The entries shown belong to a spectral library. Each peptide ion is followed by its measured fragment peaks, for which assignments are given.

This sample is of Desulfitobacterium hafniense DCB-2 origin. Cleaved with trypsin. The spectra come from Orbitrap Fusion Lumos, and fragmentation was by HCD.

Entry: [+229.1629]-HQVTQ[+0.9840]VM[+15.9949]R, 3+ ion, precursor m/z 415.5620
824.449   12 b5;
814.445   13 y7-CH4SO;
807.425   14 b5-NH3;
797.419   23;
696.371   17;
695.408   12 b4;
686.387   130 y6-CH4SO;
677.397   12 b4-H2O;
651.316   81 y5;
636.292   13;
633.305   11 y5-H2O;
597.302   14;
594.360   42 b3;
587.318   698 y5-CH4SO;
577.333   13 b3-NH3;
570.291   12;
569.308   35;
566.365   13 a3;
560.294   15;
550.268   55 y4;
549.338   16;
545.272   10;
543.292   66;
532.258   17 y4-H2O;
525.281   16;
495.291   416 b2;
486.270   287 y4-CH4SO;
469.242   10;
468.259   76;
467.296   71 a2;
421.225   71 y3;
404.217   12 b5-NH3 2+;
395.211   12;
388.554   14;
384.258   72;
368.263   14;
367.232   1000 b1;
366.229   20;
357.227   264 y3-CH4SO;
348.208   11 b4 2+;
340.200   50;
339.236   245 a1;
339.203   34 b4-H2O 2+;
330.689   59;
330.168   52 internal-VTQ[+0.9840];
322.156   25 y2;
312.157   38 internal-VTQ[+0.9840]-H2O;
305.130   23 y2-NH3;
297.684   25 b3 2+;
294.146   20;
289.170   18 b3-NH3 2+;
283.686   97;
275.173   403;
258.158   108 y2-CH4SO;
248.149   287 b2 2+;
241.131   133;
234.152   104;
231.134   12;
231.099   164;
230.172   449 tag ion;
229.120   13;
224.104   12;
216.123   42;
213.088   22;
211.109   17;
210.125   12;
203.104   74;
201.125   37;
201.099   30;
200.140   40;
198.125   17;
192.633   340;
188.161   16;
187.072   10;
185.093   12;
183.114   166;
182.130   52;
178.256   11;
178.250   14;
176.167   17;
176.161   67;
175.157   30;
175.120   210 y1;
173.151   46;
173.129   19;
172.133   15;
170.122   317;
166.087   10;
158.093   61 y1-NH3;
157.109   18 y1-H2O;
155.119   28;
140.071   11;
138.092   16;
116.071   21;
115.087   12;
112.088   18 imm. R-NH3;
110.072   41 imm. H;
102.056   28;
101.072   192 imm. Q;
100.088   32
Reliability: high, 99%

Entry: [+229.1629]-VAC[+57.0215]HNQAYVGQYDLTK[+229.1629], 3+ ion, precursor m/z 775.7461
1386.760   13 y10;
1315.724   31 y9;
1173.580   23 b8;
1152.659   73 y8;
1145.586   16 a8;
1053.589   198 y7;
1036.565   27 y7-NH3;
1035.579   12 y7-H2O;
1010.515   44 b7;
996.568   30 y6;
982.520   14 a7;
979.542   27 y6-NH3;
939.478   54 b6;
911.483   16 a6;
868.508   147 y5;
828.445   20;
811.418   97 b5;
783.422   20 a5;
714.400   23;
705.443   178 y4;
697.374   152 b4;
669.379   71 a4;
636.829   14 b9 2+;
606.364   15;
590.415   283 y3;
587.295   89 b8 2+;
578.782   28 b8-NH3 2+;
573.297   91;
572.404   12 y3-H2O;
564.784   45;
560.313   349 b3;
532.318   89 a3;
505.762   718 b7 2+;
497.249   190 b7-NH3 2+;
496.756   39 b7-H2O 2+;
491.764   58;
488.736   15;
483.251   135;
477.329   325 y2;
474.737   40;
470.243   1000 b6 2+;
469.742   19;
469.303   51;
464.183   15 internal-GQYD;
461.730   208 b6-NH3 2+;
461.237   50 b6-H2O 2+;
459.318   14 y2-H2O;
456.245   231;
447.732   54;
447.239   12;
447.156   16;
417.307   26;
414.726   464;
406.213   874 b5 2+;
405.720   20;
400.281   135 b2;
397.207   29 b5-H2O 2+;
392.215   136;
383.702   58;
380.172   14 internal-HNQ;
376.280   281 y1;
372.285   17 a2;
363.170   19 internal-QAY;
363.145   13;
360.707   14;
357.704   44;
349.190   291 b4 2+;
349.155   11 internal-GQY;
335.193   369;
329.242   88 b1;
314.149   54 internal-NQA;
313.247   12;
304.132   12;
303.685   32;
301.247   45 a1;
297.123   23;
285.159   22 internal-VGQ;
279.100   21 internal-YD;
263.142   19 internal-YV;
252.112   38 internal-HN;
251.116   12;
247.110   22;
243.111   90 internal-NQ;
235.147   40 internal-YV-CO;
235.110   15 internal-AY;
234.101   12;
230.173   279 tag ion;
226.085   32;
207.115   17 internal-AY-CO;
201.125   12;
200.105   18 internal-QA;
188.162   14;
186.089   60 internal-GQ;
176.161   14;
173.151   15;
169.063   26;
136.077   105 imm. Y;
132.078   22;
110.072   188 imm. H;
101.072   19 imm. Q
Reliability: high, 99%

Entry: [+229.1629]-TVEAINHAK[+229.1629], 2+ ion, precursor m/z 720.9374
1428.721   55;
1286.743   325;
1285.745   228;
1283.735   504;
1282.739   473;
1268.720   63;
1265.717   135;
1264.725   70;
1247.703   68;
1211.699   187;
1194.675   59;
1110.652   213 y8;
1083.606   81;
1065.594   142 b8;
1011.582   224 y7;
994.556   307 b7;
966.563   137 a7;
908.703   49;
882.539   322 y6;
857.497   591 b6;
829.502   100 a6;
811.503   193 y5;
760.480   68;
743.454   469 b5;
715.459   119 a5;
712.422   210 parent-NH3 2+;
711.930   121 parent-H2O 2+;
710.976   54;
703.420   63;
698.419   567 y4;
681.393   116 y4-NH3;
642.371   50;
630.370   814 b4;
605.484   50;
602.374   109 a4;
584.375   462 y3;
559.333   704 b3;
531.337   167 a3;
528.335   49;
490.963   43;
447.316   544 y2;
430.289   247 b2;
426.249   53;
412.277   58 b2-H2O;
404.417   42;
402.294   132 a2;
376.278   493 y1;
366.843   45;
340.062   45;
331.220   350 b1;
323.149   58 internal-NHA;
303.225   182 a1;
287.194   43;
253.094   42;
252.111   67 internal-NH;
242.474   43;
235.084   58;
230.178   46;
230.171   1000 tag ion;
208.344   39;
188.161   68;
183.958   38;
178.255   465;
178.248   185;
176.161   70;
173.150   73;
167.039   39;
165.134   35;
158.137   56;
155.127   51;
152.673   34;
145.916   33;
140.058   32;
132.003   34;
121.512   27;
113.358   27;
113.304   32;
111.819   24;
110.740   28;
110.072   189 imm. H;
108.683   28;
107.259   27;
101.701   25;
100.076   23
Reliability: high, 99%